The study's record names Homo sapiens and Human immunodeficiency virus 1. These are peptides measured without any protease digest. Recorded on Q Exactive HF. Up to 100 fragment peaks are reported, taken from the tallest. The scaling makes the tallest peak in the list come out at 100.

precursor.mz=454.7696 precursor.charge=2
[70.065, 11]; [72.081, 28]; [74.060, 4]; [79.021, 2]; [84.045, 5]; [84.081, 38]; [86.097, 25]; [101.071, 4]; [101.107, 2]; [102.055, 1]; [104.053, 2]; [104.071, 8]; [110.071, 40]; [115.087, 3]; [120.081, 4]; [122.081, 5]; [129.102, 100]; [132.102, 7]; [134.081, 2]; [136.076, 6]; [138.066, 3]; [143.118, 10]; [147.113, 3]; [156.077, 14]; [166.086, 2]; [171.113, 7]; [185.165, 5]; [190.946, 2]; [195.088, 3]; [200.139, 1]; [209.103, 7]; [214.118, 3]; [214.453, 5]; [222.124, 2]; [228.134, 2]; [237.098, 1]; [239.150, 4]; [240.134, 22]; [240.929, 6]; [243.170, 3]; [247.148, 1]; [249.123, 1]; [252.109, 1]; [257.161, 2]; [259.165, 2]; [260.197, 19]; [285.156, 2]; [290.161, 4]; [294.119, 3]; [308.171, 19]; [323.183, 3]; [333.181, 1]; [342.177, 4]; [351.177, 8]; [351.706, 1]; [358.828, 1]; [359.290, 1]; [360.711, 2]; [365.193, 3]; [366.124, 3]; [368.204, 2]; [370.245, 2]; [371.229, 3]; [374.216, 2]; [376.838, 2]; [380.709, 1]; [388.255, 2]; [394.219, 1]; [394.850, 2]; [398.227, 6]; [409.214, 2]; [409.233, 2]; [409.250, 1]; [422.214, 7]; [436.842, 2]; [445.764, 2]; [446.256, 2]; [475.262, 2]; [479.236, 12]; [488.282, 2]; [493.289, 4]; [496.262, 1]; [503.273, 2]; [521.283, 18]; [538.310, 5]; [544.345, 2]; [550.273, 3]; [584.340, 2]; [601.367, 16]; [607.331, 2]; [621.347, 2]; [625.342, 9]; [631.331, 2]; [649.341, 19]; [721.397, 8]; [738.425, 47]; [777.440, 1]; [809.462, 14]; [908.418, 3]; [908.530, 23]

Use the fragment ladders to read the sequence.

The precursor ion at m/z 454.7696 carries charge 2+, so its neutral mass is 907.525 Da.

y series, C-terminal end first, starting from the mass of water plus a proton (19.018):
y1 132.102: +113.084 = L/I
y2 260.197: +128.095 = K
y3 388.255: +128.058 = Q
y 544.345: +156.090 = possibly R, or G + V
y 601.367: +57.022 = G
y 738.425: +137.058 = H
y 809.462: +71.037 = A
Remainder from the last y ion to MH+: 99.07 = V

b ions, from the N-terminus, starting at a proton (1.007):
b2 171.113: +170.106 = possibly A + V, or G + L/I
b3 308.171: +137.058 = H
b4 365.193: +57.022 = G
b5 422.214: +57.021 = G
b6 521.283: +99.069 = V
b7 649.341: +128.058 = Q
b8 777.440: +128.099 = K
Remainder from the last b ion to MH+ minus water: 113.08 = L/I

Peptide: VAHGGVQKL | calculated mass: 907.524 Da. The steps do not tell L from I, so the letters chosen there are not shown by the ladders.

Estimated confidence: firm, 99%
Fragment assignments: y7 738.43, imm. H 110.07, imm. K-NH3 84.08, imm. V 72.08, imm. L/I 86.10, precursor 908.53, y2 260.20, b3 308.17, b7 649.34, b6 521.28, y6 601.37, y8 809.46, a2 143.12, internal HGGV 351.18, y7-NH3 721.40, b5 422.21, b2 171.11, y1 132.10, internal AH 209.10, imm. Q-NH3 84.05, imm. Q 101.07, a6 493.29, b3-H2O 290.16, internal GGVQ 342.18, b4 365.19, internal GGV 214.12, internal HG 195.09, y3-NH3 371.23, y2-NH3 243.17, a7 621.35, precursor-H2O²⁺ 445.76, internal QK 257.16, precursor-NH3²⁺ 446.26, y5 544.35, y6-NH3 584.34, b6-H2O 503.27, y3-H2O 370.25, imm. K 101.11, internal VQ 228.13, y3 388.26, internal GVQ 285.16, b7-H2O 631.33, internal VQ-CO 200.14, a5 394.22, b8-NH3²⁺ 380.71, internal HGG 252.11, b8 777.44